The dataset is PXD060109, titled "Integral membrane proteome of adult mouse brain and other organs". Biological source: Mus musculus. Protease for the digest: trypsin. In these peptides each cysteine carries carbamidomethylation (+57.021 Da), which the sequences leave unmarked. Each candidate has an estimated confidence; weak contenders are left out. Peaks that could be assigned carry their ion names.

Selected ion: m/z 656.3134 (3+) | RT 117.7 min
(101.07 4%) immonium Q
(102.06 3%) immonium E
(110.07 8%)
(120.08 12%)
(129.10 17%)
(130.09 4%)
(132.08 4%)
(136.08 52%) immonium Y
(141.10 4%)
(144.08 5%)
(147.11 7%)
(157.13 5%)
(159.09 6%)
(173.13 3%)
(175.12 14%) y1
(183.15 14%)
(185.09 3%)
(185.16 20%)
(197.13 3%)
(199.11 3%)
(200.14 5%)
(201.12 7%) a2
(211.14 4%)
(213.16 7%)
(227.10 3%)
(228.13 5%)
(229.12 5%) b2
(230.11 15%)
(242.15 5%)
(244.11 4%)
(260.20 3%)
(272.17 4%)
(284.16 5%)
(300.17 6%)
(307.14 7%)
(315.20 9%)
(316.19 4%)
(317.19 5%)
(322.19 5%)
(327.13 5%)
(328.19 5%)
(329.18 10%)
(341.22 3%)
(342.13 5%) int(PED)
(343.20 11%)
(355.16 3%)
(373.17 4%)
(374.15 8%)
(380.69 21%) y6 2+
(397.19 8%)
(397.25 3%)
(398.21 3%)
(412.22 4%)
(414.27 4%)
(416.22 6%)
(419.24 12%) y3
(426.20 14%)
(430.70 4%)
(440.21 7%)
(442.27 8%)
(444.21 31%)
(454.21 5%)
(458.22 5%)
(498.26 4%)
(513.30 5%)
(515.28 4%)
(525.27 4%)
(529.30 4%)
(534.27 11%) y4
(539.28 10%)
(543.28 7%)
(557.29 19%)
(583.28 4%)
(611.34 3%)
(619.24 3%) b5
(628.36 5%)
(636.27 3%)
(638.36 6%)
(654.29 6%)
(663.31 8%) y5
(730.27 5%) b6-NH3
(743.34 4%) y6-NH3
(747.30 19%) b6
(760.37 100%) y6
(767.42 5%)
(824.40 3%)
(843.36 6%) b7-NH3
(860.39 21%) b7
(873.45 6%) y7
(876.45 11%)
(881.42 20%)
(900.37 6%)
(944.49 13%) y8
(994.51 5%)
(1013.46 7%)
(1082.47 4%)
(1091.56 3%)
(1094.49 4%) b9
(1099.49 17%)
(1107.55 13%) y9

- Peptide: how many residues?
  16 residues long.

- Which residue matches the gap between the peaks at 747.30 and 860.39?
  The gap is 113.09, which matches leucine or isoleucine (L/I), residue mass 113.08.

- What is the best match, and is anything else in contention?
  VEM(+15.99)ENQIYAIPEDIMR
Confidence: 99%
Lower-ranked matches: -

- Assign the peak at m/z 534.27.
  The peak at m/z 534.27 belongs to y4, i.e. the last 4 residues (DIMR), charge 1+.